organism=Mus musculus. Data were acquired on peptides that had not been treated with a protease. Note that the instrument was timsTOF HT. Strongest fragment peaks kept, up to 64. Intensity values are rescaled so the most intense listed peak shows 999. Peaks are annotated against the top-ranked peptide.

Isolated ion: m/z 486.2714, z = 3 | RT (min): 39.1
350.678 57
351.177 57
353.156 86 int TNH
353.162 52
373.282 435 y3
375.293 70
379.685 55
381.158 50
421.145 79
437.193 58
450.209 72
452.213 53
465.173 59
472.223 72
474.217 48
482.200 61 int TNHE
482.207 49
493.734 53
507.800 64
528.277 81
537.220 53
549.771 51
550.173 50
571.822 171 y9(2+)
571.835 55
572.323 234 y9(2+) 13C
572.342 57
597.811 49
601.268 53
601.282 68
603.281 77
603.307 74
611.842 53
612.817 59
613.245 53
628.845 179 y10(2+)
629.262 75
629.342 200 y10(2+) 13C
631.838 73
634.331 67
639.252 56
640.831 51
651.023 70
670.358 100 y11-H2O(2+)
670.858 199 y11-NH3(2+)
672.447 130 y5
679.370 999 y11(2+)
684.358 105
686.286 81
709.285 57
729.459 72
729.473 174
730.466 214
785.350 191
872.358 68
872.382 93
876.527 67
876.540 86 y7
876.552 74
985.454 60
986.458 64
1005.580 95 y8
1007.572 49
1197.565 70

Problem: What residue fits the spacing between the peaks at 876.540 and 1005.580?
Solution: The gap equals 129.040 and corresponds to glutamate (E), which has a residue mass of 129.043.

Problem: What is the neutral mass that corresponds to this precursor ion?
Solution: Neutral mass: 1455.792 Da; formula: (m/z − 1.00728) × 3.

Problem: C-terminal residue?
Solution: The residue is lysine (K).

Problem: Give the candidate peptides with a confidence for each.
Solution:
- VTNHEFGWLLLK (high)

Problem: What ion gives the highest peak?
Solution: The peak at m/z 679.370 comes from y11(2+), that is, the last 11 residues (TNHEFGWLLLK), charge 2+.